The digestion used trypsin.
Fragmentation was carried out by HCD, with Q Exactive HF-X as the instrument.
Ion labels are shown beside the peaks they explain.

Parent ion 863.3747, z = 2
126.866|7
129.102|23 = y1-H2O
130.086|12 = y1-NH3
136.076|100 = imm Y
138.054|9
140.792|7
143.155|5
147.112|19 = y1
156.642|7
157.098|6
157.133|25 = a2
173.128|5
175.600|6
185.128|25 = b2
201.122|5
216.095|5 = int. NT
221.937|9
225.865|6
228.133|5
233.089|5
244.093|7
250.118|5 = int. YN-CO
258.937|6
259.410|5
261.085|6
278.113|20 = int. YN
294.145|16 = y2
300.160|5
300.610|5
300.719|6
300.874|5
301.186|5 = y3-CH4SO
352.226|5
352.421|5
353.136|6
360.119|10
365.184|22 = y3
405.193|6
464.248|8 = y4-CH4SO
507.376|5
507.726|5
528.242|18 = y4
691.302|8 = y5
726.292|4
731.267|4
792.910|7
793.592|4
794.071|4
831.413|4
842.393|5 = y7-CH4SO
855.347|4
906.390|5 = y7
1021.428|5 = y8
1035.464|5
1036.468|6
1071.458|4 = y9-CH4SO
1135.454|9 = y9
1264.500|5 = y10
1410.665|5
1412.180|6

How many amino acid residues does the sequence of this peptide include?
14 residues.

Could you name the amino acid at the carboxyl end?
Lysine [K].

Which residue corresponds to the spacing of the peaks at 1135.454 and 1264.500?
The gap is 129.046, which matches glutamate (E), residue mass 129.043.

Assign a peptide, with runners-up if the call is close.
#1 LAYNENDNTYYAM(ox)K [0.99]